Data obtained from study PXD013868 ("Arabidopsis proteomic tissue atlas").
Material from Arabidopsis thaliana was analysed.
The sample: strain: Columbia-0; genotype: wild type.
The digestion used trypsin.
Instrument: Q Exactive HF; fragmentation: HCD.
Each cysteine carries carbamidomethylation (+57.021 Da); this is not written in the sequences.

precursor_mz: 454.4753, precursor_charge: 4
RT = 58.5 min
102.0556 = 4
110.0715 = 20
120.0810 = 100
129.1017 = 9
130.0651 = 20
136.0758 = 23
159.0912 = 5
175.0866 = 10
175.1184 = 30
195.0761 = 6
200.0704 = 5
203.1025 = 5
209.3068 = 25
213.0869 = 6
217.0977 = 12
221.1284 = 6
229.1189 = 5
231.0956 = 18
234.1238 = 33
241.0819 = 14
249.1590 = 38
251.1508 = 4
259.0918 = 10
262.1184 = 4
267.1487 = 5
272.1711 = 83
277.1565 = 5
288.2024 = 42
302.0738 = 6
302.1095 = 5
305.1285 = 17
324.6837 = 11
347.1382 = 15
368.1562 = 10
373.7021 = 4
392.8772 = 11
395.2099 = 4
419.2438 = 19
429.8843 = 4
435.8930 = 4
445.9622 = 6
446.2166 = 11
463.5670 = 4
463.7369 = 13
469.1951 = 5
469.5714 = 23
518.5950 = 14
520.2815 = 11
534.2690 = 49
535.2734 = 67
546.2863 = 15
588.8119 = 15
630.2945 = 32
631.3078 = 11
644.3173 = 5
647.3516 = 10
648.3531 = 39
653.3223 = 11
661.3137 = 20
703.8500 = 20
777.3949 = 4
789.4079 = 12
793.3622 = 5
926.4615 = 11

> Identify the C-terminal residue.
Arginine [R].

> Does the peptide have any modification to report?
No, nothing to report.

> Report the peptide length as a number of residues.
Peptide length = 14 residues.

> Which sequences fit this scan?
NFFTEHIHKDEEIR (very high)

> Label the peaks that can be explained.
y1 +R at 175.1184, y2 +I at 288.2024, y4 +EE at 546.2863, y5 +D at 661.3137, y6 +K at 789.4079, y6^2+ at 395.2099, y7 +H at 926.4615, y7^2+ at 463.7369, y8^2+ +I at 520.2815, y9^2+ +H at 588.8119, y9^3+ at 392.8772, y10^2+ +E at 653.3223, y10^3+ at 435.8930, y11^2+ +T at 703.8500, y11^3+ at 469.5714, y12^2+ +F at 777.3949, y12^3+ at 518.5950, b2 +NF at 262.1184, y10-H2O^2+ at 644.3173, a2 at 234.1238, int(TEH) at 368.1562, imm. E at 102.0556, imm. H at 110.0715, imm. F at 120.0810

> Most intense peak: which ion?
The peak at m/z 120.0810 is assigned to imm. F, which represents the immonium ion of phenylalanine.

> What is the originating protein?
Acireductone dioxygenase 4 (ARD4, Q8H185), residues 84 to 97; number of other genes with the same peptide: 3.

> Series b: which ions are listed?
b2.

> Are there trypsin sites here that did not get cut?
n = 1; after K9.